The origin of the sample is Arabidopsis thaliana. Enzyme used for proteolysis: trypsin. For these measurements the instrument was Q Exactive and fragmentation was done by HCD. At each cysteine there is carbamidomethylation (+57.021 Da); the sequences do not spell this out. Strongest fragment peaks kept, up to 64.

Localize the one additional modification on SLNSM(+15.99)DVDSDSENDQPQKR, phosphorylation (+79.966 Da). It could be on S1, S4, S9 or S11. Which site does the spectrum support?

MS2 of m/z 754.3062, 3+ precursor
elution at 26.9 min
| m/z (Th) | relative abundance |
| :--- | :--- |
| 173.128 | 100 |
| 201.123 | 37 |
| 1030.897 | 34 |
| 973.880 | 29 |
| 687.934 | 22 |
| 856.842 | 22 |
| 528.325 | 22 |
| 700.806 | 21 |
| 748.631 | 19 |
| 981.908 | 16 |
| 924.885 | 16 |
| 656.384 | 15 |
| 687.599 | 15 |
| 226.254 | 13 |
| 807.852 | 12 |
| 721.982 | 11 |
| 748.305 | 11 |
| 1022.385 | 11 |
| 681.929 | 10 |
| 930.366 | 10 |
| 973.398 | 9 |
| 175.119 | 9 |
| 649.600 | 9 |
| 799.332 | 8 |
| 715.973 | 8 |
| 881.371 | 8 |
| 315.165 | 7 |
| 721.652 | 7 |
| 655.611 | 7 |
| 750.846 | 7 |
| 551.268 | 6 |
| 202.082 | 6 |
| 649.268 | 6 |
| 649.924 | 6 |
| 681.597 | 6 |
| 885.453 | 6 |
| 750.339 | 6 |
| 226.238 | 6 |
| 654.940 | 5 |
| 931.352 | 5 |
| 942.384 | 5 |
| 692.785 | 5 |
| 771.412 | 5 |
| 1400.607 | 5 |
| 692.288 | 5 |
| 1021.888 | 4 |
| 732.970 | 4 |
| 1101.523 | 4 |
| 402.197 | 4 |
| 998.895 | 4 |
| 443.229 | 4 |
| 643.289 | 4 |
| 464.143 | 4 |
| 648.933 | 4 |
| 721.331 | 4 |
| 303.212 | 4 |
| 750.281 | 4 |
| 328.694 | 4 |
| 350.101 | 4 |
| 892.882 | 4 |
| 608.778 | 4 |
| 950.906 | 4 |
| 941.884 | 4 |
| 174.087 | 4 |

The modification resides on S9; written in full, SLNSM(+15.99)DVDS(+79.97)DSENDQPQKR. Fits S9, not S11: y9^2 at 551.268, y10^2 at 608.778 and y9 at 1101.523. What is seen for y13^2 at 799.332, y14^2 at 856.842 and y15^2 at 930.366 fits S9 and does not fit S4. Putting the modification on S9 matches b2 at 201.123, y16^2 at 973.880 and y17^2 at 1030.897; putting it on S1 does not.

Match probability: 99%
Annotation: y1 +R = 175.119, y2 +K = 303.212, y4 +PQ = 528.325, y5 +Q = 656.384, y5^2 = 328.694, y6 +D = 771.412, y7 +N = 885.453, y7^2 = 443.229, y9 +SE = 1101.523, y9^2 = 551.268, y10^2 +D = 608.778, y11^2 +S(+79.97) = 692.288, y13^2 +VD = 799.332, y14^2 +D = 856.842, y15^2 +M(+15.99) = 930.366, y16^2 +S = 973.880, y17^2 +N = 1030.897, y17^3 = 687.599, b2 +SL = 201.123, b3 +N = 315.165, b4 +S = 402.197, y11-H3PO4^2 = 643.289, y12-H3PO4 = 1400.607, y12-H3PO4^2 = 700.806, y13-H3PO4^2 = 750.339, y14-H3PO4^2 = 807.852, y15-H3PO4^2 = 881.371, y16-H3PO4^2 = 924.885, y17-H3PO4^2 = 981.908, y17-CH4SO^2 = 998.895, y17-H2O^2 = 1021.888, y17-NH3^2 = 1022.385, a2 = 173.128, precursor-H3PO4^3 = 721.652, precursor-CH4SO^3 = 732.970, precursor-H2O^3 = 748.305, precursor-NH3^3 = 748.631, int NS-CO = 174.087, int NS = 202.082, int SM(+15.99)D = 350.101, int NSM(+15.99)D = 464.143, y17^3 M+1 = 687.934, y11^2 M+1 = 692.785, precursor-H3PO4^3 M+1 = 721.982, y13-H3PO4^2 M+1 = 750.846